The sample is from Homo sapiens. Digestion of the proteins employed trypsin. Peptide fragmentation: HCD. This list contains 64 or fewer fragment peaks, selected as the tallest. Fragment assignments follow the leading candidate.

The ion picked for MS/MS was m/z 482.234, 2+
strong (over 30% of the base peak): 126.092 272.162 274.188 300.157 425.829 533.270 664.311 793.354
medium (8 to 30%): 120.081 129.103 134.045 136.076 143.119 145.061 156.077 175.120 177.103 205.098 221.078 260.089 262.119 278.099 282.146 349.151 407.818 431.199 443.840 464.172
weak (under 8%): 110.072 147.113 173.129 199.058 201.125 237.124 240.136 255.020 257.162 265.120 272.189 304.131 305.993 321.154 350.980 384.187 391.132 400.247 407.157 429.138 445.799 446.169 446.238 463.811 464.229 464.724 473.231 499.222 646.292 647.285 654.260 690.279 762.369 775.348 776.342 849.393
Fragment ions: a1 (143.12), int SG (145.06), y1 (175.12), y2-NH3 (257.16), int SGD (260.09), a2 (272.16), y2 (274.19), b2-H2O (282.15), b2 (300.16), int MSGD (391.13), b3 (431.20), y4 (446.24), precursor-H2O++ (473.23), y5 (533.27), y6-NH3 (647.29), y6 (664.31), b6 (690.28), y7-H2O (775.35), y7 (793.35)
Match: (+42.01)-KEMSGDVR 95%
Formula: C38H66N12O15S
Source protein: Annexin A6 (ANXA6, P08133)
Location: 580-587
Taxon: Homo sapiens
Precursor neutral mass: 962.453 Da